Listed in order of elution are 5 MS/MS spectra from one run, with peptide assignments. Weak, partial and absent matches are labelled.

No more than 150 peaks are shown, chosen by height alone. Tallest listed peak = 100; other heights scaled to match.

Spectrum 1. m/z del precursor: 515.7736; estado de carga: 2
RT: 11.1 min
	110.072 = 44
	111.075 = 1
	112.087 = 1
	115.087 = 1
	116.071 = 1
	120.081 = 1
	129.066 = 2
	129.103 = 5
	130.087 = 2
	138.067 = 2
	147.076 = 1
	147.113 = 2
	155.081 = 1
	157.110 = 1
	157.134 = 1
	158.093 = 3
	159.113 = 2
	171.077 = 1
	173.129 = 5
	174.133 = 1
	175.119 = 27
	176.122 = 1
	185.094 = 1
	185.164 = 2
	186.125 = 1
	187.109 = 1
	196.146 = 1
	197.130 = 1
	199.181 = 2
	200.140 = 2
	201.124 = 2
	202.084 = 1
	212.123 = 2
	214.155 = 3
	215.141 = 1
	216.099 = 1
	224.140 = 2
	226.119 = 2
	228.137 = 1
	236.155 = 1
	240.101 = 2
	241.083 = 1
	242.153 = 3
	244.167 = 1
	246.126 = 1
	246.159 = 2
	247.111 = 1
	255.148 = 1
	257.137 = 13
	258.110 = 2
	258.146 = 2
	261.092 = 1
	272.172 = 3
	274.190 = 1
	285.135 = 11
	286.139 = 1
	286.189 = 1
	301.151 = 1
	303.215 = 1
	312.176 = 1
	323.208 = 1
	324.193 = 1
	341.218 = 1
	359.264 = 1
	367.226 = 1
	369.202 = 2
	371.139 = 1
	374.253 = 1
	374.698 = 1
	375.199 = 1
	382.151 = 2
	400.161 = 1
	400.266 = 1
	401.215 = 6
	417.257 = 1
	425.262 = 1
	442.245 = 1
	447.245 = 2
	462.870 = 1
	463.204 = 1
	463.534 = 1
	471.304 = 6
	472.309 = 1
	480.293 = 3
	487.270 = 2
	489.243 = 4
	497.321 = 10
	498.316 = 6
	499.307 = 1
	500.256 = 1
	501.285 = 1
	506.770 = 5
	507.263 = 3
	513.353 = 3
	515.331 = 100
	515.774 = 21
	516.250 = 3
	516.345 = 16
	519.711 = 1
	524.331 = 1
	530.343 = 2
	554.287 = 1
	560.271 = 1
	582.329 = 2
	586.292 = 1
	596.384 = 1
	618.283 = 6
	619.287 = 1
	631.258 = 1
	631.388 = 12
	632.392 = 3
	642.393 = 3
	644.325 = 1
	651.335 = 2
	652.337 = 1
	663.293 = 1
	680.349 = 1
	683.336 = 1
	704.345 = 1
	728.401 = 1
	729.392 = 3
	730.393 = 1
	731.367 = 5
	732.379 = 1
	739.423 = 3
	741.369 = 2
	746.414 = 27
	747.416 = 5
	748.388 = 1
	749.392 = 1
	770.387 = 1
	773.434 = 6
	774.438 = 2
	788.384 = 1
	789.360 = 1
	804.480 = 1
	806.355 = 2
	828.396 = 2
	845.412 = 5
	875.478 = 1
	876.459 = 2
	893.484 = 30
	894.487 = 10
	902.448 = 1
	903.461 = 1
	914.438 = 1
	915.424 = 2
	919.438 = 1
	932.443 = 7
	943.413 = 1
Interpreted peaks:
112.087 → R-NH3 immonium
157.110 → y1-H2O
158.093 → y1-NH3
175.119 → y1
176.122 → y1 isotope
240.101 → b2-H2O
241.083 → b2-NH3
255.148 → y2-NH3
258.110 → b2
272.172 → y2
371.139 → b3-H2O
400.266 → y3
442.245 → y7-H2O++
506.770 → precursor-H2O++
507.263 → precursor-NH3++
513.353 → y4
515.774 → precursor++
642.393 → y5
741.369 → b6-H2O
773.434 → y6
774.438 → y6 isotope
Interpretation: EQMEIKPR (prob. 85%)
Modified residues: none
Elemental formula: C43H75N13O14S
Precursor mass error: +4.8 ppm
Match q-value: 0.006
Source protein: Utrophin (UTRN, A0AAA9TJR2)
Species: Bos taurus

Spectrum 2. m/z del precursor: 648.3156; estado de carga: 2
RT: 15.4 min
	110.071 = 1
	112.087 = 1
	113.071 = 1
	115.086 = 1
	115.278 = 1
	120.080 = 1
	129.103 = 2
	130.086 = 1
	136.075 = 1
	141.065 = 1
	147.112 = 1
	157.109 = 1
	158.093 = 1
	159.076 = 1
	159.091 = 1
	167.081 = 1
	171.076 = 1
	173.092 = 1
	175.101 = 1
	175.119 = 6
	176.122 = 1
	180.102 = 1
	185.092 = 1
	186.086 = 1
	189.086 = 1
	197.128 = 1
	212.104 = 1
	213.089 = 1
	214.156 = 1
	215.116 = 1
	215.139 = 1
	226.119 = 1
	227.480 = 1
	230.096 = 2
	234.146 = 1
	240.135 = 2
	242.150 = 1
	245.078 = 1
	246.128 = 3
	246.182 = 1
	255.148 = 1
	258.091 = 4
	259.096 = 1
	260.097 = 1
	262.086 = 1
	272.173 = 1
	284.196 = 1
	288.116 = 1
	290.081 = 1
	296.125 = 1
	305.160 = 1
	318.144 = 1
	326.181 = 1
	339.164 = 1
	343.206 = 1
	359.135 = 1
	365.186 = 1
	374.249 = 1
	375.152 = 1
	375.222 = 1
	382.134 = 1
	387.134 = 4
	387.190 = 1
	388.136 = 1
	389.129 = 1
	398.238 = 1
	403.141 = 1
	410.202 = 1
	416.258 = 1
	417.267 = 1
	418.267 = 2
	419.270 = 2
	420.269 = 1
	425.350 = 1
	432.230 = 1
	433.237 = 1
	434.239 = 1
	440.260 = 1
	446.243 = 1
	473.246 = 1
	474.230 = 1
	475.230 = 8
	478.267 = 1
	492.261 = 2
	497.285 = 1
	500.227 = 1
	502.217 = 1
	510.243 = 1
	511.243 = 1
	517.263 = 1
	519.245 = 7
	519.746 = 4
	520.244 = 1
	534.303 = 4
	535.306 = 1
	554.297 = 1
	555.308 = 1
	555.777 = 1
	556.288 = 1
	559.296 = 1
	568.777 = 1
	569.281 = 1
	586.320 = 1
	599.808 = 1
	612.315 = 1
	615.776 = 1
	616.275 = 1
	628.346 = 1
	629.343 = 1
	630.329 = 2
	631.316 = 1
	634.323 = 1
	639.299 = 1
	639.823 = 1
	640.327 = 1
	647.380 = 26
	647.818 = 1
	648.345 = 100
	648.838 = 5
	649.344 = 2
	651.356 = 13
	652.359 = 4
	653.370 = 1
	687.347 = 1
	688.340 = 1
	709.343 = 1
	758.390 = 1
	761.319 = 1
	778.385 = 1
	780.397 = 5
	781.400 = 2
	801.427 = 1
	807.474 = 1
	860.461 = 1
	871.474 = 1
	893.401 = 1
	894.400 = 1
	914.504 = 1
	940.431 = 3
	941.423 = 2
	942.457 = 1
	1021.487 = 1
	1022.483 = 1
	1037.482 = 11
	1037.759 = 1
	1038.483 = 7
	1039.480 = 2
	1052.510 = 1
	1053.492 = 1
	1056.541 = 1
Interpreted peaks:
112.087 → R-NH3 immonium
141.065 → b2-H2O
157.109 → y1-H2O
158.093 → y1-NH3
159.076 → b2
175.119 → y1
176.122 → y1 isotope
212.104 → int(PGG)
226.119 → int(GPA)
240.135 → b3-H2O
255.148 → y2-NH3
272.173 → y2
326.181 → y7++
343.206 → y3
387.134 → int(PC(cam)E)
388.136 → int(PC(cam)E) isotope
440.260 → y4
497.285 → y5
510.243 → y10-H2O++
519.245 → y10++
519.746 → y10++ isotope
520.244 → y10++ 2nd isotope
554.297 → y6
568.777 → y11++
569.281 → y11++ isotope
634.323 → y7-NH3
639.299 → precursor-NH3++
651.356 → y7
652.359 → y7 isotope
780.397 → y8
781.400 → y8 isotope
940.431 → y9
1037.482 → y10
1038.483 → y10 isotope
1039.480 → y10 2nd isotope
Interpretation: ASVPC(cam)EPGGPAPR selected as M+1 (prob. 90%)
Modified residues: carbamidomethylation on C5
Elemental formula: C54H87N17O18S

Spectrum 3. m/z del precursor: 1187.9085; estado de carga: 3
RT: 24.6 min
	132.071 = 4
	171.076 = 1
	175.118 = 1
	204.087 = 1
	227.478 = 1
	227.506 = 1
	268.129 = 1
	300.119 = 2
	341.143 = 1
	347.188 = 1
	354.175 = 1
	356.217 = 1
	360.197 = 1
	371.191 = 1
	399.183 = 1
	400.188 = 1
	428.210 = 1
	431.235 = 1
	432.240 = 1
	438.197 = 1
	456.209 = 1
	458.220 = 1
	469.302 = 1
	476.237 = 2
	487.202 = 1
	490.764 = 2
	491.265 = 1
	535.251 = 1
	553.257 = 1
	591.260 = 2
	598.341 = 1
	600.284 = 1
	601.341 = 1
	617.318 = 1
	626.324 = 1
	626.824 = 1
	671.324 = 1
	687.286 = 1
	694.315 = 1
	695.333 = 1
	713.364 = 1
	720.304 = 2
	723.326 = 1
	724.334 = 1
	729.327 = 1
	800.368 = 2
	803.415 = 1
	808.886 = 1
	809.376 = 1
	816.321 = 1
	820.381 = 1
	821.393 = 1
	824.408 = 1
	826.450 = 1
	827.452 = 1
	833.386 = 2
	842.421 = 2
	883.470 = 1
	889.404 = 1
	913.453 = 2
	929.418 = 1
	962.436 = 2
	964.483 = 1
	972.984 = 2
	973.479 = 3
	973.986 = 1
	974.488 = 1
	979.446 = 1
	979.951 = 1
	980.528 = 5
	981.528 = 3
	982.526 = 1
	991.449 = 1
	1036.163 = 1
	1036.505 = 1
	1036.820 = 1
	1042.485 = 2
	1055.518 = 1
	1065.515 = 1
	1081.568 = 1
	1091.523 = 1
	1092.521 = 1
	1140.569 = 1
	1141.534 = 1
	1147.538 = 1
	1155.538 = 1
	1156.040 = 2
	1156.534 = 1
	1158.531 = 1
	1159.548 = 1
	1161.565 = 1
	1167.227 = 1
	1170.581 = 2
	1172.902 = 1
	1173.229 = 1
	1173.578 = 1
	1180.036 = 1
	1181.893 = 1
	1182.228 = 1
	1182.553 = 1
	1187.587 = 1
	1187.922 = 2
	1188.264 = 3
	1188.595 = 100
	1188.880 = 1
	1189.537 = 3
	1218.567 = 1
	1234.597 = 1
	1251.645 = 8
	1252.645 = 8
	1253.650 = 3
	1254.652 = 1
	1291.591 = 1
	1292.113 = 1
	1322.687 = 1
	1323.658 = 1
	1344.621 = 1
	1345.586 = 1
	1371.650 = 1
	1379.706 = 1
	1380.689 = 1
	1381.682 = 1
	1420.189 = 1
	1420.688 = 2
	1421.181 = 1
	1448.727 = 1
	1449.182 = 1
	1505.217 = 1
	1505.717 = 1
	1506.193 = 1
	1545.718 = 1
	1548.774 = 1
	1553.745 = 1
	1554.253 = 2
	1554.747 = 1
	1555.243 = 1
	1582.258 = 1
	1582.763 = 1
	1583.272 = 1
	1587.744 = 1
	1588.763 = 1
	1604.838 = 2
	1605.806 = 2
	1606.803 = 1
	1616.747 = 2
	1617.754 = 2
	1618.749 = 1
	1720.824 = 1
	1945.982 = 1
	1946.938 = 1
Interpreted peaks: -
Interpretation: no peptide assigned

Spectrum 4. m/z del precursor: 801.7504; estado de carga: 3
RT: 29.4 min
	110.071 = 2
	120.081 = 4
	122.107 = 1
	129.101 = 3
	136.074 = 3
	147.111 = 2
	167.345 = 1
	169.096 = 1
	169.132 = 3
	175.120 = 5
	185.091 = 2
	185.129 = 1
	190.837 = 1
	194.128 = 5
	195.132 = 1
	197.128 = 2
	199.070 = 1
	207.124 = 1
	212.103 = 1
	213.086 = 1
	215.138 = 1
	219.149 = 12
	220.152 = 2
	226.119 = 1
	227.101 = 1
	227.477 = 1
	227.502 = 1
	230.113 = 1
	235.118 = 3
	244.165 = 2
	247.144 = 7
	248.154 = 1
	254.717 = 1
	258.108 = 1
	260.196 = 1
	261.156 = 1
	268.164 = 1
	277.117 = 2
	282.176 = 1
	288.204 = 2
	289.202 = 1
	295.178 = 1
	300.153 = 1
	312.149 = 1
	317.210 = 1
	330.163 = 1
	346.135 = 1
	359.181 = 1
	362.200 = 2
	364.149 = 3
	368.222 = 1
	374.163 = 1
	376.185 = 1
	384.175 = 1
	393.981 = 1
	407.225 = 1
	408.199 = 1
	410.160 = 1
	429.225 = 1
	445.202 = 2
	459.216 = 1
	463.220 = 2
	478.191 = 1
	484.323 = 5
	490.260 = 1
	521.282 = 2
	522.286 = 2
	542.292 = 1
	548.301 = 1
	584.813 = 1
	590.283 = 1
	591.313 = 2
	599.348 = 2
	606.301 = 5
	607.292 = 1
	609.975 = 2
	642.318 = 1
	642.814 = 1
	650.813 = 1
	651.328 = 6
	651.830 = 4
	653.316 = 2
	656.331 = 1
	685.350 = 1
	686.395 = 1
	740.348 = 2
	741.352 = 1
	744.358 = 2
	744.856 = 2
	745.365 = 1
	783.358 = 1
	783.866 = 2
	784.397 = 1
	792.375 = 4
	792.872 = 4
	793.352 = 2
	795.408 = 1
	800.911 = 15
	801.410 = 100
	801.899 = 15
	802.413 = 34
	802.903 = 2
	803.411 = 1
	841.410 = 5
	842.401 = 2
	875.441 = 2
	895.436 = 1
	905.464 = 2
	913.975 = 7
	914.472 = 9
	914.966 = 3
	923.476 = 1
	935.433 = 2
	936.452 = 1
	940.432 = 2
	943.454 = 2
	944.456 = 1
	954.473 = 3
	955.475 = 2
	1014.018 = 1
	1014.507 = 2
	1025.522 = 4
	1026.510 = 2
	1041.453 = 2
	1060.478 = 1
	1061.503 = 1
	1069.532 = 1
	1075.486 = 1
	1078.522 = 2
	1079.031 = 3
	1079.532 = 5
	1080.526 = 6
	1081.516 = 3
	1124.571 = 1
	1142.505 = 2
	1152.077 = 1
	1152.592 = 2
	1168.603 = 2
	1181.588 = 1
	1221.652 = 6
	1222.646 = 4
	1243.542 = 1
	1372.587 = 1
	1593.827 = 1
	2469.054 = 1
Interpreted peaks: -
Interpretation: unknown
Some peaks fit a peptide that may have been co-isolated: VFESLPHENKPVALTSYQTNK/3 at m/z 801.41, with b2 247.144, y2 261.156, y3 362.200, b3 376.185, b4 463.220, y4 490.260, y7 841.410, y9 1025.522, b10 1181.588, y11 1221.652

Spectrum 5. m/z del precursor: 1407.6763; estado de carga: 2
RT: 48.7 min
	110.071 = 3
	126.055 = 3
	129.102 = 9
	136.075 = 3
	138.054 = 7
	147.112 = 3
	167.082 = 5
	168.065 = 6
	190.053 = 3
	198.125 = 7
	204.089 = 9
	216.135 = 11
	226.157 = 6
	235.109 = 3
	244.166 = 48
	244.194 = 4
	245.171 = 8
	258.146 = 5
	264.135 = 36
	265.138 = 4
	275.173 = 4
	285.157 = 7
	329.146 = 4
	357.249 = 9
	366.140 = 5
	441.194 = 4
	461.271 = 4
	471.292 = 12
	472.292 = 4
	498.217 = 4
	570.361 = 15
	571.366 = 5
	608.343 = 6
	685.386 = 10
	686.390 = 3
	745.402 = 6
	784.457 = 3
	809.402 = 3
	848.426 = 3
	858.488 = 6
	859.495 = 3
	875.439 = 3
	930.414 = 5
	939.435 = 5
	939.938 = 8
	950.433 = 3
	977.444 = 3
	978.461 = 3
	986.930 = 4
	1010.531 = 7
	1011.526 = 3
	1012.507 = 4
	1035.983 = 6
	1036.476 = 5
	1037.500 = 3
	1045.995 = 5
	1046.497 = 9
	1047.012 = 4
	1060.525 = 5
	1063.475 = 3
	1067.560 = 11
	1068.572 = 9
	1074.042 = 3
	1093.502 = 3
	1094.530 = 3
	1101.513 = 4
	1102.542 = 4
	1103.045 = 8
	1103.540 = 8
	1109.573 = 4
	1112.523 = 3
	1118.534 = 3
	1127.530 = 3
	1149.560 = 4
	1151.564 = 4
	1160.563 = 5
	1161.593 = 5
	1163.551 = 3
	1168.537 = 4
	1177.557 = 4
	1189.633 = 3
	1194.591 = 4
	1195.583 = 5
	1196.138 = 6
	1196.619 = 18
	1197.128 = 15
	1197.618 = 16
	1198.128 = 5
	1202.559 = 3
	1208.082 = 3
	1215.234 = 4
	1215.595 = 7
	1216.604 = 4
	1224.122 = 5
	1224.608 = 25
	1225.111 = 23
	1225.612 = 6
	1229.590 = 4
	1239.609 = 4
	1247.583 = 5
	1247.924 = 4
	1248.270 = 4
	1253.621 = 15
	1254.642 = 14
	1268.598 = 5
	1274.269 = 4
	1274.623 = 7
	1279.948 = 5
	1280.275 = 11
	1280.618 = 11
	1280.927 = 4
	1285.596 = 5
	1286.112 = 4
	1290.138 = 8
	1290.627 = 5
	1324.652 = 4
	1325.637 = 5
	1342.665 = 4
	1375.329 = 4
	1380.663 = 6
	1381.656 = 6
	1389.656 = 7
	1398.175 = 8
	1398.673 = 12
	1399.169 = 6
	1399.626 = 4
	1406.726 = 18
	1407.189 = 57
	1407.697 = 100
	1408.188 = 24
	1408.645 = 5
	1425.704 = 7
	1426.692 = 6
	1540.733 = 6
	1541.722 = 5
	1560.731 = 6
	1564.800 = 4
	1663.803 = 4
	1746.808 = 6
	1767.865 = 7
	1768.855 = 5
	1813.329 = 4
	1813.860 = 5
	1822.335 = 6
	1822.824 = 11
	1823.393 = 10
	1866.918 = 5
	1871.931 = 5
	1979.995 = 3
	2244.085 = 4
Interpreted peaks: -
Interpretation: unidentified

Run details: The sample material stems from Bos taurus. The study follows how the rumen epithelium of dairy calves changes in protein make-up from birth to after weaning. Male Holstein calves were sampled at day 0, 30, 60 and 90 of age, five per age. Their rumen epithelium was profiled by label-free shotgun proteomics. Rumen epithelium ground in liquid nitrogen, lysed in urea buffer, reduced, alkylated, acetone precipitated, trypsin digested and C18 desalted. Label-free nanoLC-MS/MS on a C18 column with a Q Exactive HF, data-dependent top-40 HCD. Conditions of this sample: strain: Holstein; material: rumen epithelium. Proteins were subjected to digestion with trypsin. The peptide ions were fragmented by HCD; the mass spectrometer was Q Exactive HF.